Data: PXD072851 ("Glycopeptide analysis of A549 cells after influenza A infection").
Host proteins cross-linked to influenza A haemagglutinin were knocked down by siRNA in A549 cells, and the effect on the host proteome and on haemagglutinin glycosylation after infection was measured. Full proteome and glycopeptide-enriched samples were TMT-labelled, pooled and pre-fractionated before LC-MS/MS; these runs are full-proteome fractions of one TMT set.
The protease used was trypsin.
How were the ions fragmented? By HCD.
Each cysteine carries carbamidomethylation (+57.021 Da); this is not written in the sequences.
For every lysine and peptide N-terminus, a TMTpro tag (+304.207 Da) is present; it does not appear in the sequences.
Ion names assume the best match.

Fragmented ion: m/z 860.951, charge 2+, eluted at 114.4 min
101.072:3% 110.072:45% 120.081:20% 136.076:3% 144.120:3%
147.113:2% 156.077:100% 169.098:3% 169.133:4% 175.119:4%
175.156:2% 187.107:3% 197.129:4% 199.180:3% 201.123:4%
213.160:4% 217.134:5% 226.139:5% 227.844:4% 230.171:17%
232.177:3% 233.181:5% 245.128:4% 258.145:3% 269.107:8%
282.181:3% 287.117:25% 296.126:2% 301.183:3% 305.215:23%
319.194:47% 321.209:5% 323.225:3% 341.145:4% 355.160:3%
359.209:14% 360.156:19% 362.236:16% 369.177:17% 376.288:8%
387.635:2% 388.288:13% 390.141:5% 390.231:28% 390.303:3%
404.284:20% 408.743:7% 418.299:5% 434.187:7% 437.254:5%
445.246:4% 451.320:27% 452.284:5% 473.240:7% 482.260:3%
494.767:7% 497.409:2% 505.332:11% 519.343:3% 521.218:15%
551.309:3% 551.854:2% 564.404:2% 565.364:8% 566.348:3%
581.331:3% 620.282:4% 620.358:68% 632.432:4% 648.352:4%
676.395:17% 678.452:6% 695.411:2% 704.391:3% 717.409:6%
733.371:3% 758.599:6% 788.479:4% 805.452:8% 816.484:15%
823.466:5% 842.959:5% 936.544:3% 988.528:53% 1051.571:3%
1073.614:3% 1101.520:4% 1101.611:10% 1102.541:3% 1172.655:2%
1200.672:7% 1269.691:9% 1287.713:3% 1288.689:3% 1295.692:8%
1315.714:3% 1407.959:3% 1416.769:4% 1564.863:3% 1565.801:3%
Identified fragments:
* 110.072 = immonium H
* 120.081 = immonium F
* 156.077 = y1
* 169.098 = internal VS-H2O
* 169.133 = internal PV-CO
* 187.107 = internal VS
* 197.129 = internal PV
* 213.160 = internal IV
* 269.107 = y2-H2O
* 287.117 = y2
* 305.215 = intact tag
* 369.177 = internal DPVG
* 376.288 = a1
* 404.284 = b1
* 434.187 = y3
* 482.260 = internal PVGDI
* 505.332 = b2
* 521.218 = y4
* 581.331 = internal PVGDIV
* 620.282 = y5
* 620.358 = b3
* 717.409 = b4
* 733.371 = y6
* 788.479 = a5
* 816.484 = b5
* 988.528 = b7
* 1073.614 = a8
* 1101.611 = b8
* 1200.672 = b9
* 1269.691 = b10-H2O
* 1287.713 = b10
* 1416.769 = b11-H2O
Best hit: VTDPVGDIVSFMH
Assignment confidence: very high
Monoisotopic mass: 1719.8826 Da | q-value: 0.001 | Protein's organism: Homo sapiens | Neutral mass: 1719.887 Da | Specificity: one end was not made by the enzyme | Stretches of unproven order: G6-D7